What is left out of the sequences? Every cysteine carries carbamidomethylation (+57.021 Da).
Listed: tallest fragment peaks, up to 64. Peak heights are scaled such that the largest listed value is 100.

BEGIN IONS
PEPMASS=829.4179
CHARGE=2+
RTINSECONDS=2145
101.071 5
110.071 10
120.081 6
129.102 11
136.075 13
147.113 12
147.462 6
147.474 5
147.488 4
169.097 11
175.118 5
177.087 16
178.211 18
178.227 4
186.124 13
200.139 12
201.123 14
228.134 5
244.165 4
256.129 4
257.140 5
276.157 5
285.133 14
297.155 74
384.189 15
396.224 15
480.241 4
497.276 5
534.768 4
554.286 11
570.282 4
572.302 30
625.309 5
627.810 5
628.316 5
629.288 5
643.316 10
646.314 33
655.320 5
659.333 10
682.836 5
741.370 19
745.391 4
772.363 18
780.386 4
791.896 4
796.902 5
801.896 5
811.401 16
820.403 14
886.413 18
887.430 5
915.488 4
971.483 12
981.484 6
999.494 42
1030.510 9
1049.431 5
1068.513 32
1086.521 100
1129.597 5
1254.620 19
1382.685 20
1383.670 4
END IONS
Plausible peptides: {"HFSVTAEGGLSPAQVTG": "likely", "HFSVATEGGLSPAQVTG": "unlikely"}
The peaks leave doubt about the order of one residue pair.
Measured neutral mass: 1656.821 Da
Peak annotations for the leading candidate: 1086.521 [b11], 297.155 [PAQ internal], 999.494 [b10], 1068.513 [b11-H2O], 1382.685 [b14], 741.370 [b15^2], 1254.620 [b13], 772.363 [b7], 886.413 [b9], 177.087 [y2], 396.224 [PAQV internal], 384.189 [SPAQ internal], 820.403 [parent-H2O^2], 201.123 [VT internal], 285.133 [b2], 971.483 [a10], 200.139 [QV-CO internal], 554.286 [b5-H2O], 169.097 [PA internal], 659.333 [y7], 110.071 [H immonium], 643.316 [b6], 981.484 [b10-H2O], 120.081 [F immonium], 101.071 [Q immonium], 628.316 [b13^2 isotope], 682.836 [b14-H2O^2], 276.157 [y3], 257.140 [a2], 228.134 [QV internal], 625.309 [b6-H2O], 627.810 [b13^2], 497.276 [PAQVT internal], 887.430 [b9 isotope], 1383.670 [b14 isotope], 534.768 [b11-H2O^2], 791.896 [b16^2], 256.129 [SPA internal]

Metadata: Conditions of this sample: run type: standard; material: synthetic tryptic peptide pool. The instrument in this experiment was Orbitrap Fusion ETD; ions were fragmented by HCD. Sample: chemically synthesised peptides.